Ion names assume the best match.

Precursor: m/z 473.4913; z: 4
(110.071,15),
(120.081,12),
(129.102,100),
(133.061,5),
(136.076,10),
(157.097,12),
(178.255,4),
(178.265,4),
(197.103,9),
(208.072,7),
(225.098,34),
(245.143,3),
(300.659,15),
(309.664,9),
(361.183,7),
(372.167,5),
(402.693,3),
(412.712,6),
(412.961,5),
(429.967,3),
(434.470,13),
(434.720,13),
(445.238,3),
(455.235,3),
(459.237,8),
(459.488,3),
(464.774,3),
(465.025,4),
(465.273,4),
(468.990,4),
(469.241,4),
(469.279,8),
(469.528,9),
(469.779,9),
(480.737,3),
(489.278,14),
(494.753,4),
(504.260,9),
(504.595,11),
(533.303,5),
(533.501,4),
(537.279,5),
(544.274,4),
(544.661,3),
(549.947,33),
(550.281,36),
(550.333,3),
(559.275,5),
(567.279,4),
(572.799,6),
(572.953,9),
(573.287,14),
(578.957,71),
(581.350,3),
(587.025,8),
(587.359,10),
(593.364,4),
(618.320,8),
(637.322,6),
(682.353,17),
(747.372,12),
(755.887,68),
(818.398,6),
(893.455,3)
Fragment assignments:
ion	m/z
y3	361.183
y4	489.278
y4++	245.143
y5	618.320
y5++	309.664
y7	818.398
y11++	682.353
y11+++	455.235
y12++	755.887
y12+++	504.260
y13+++	549.947
y13++++	412.712
y14+++	578.957
y14++++	434.470
y15++++	459.237
b2	157.097
b8++	480.737
b9++	537.279
b10++	572.799
b11++	637.322
y5-H2O++	300.659
a2	129.102
parent-H2O++++	468.990
int(SH-CO)	197.103
int(SH)	225.098
int(SHF)	372.167
imm. H	110.071
imm. F	120.081
y13++++ 13C	412.961
y14++++ 13C	434.720
y15++++ 13C	459.488
parent-H2O++++ 13C	469.241
y12+++ 13C	504.595
y13+++ 13C	550.281
Match: GVSHFFRELAEEKREG
Chance of being right: 0.99
Alternatives: n/a
Calculated mass: 1889.9384 Da | Precursor mass error: -1.2 ppm | Matched intensity: 77% | Cleavages seen: 11 of 15 | Protein match: Ferritin light chain (FTL, P02792) | Measured neutral mass: 1889.936 Da

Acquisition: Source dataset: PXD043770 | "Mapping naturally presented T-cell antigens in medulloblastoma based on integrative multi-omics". Organism of origin: Homo sapiens. Prep note: protease digestion skipped. Instrument = Orbitrap Fusion Lumos; fragmentation = HCD.